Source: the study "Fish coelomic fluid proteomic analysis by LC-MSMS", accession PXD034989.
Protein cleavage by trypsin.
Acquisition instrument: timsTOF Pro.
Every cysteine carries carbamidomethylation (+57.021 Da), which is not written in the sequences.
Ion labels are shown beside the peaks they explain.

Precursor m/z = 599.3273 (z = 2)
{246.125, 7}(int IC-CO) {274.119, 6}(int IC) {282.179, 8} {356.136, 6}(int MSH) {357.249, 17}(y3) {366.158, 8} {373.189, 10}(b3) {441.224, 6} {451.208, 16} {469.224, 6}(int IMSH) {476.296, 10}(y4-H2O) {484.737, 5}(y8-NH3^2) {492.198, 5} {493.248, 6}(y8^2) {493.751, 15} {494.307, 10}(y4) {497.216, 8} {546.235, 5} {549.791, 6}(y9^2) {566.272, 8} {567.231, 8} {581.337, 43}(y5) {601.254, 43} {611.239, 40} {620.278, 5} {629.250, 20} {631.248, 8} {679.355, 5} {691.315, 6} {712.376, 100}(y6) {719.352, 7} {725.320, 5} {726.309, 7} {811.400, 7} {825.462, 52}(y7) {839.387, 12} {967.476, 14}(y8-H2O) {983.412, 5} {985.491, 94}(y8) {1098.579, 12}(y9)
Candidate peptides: {"VICIMSHPIK": "99%"}
Formula: C53H92N14O13S2 | Backbone bonds with an ion: 7 of 9 | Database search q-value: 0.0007 | Observed mass: 1196.640 Da | Order taken from the database: P8-K10